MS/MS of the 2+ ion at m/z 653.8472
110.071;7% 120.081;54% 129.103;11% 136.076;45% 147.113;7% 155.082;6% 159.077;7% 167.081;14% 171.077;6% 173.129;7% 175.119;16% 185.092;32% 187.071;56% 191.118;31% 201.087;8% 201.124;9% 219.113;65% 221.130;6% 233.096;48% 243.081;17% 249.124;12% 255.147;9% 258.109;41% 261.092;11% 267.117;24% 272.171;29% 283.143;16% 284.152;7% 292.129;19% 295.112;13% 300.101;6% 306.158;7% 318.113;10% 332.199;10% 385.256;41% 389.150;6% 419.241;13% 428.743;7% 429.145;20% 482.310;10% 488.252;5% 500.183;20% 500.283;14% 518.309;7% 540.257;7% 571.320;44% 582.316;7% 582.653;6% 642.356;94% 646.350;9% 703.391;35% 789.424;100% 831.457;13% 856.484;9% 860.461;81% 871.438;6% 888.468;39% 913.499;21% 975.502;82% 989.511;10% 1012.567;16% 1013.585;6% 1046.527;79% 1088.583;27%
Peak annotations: 975.502 (y(9)); 860.461 (a(9)); 219.113 (b(2)); 120.081 (immonium F); 571.320 (y(11)-H2O++); 888.468 (b(9)); 703.391 (y(6)); 191.118 (a(2)); 1088.583 (y(10)); 175.119 (y(1)); 419.241 (y(3)); 831.457 (y(7)); 332.199 (b(3)); 306.158 (y(2)); 518.309 (y(4)); 871.438 (b(9)-NH3); 488.252 (y(9)++)
Peptide: FALSGQGQVLMR, very strong, 99%
Modifications: none | Monoisotopic mass: 1305.6863 Da | Mass error: -5.0 ppm | Explained intensity: 36% | Source protein: Extended synaptotagmin-1 (Esyt1, Q9Z1X1) | Taxon: Rattus norvegicus | Neutral mass: 1305.680 Da | Cleavage: one end was not made by the enzyme | Residues the ladder does not order: F1-A2, S4-G5, G7-Q8

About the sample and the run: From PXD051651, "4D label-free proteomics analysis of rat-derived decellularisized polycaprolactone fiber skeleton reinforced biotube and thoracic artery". organism=Rattus norvegicus. Experimental condition: material: decellularized polycaprolactone fiber reinforced biotube. Digestion of the proteins employed trypsin. Instrument used: Orbitrap Fusion. Fragmentation used: HCD.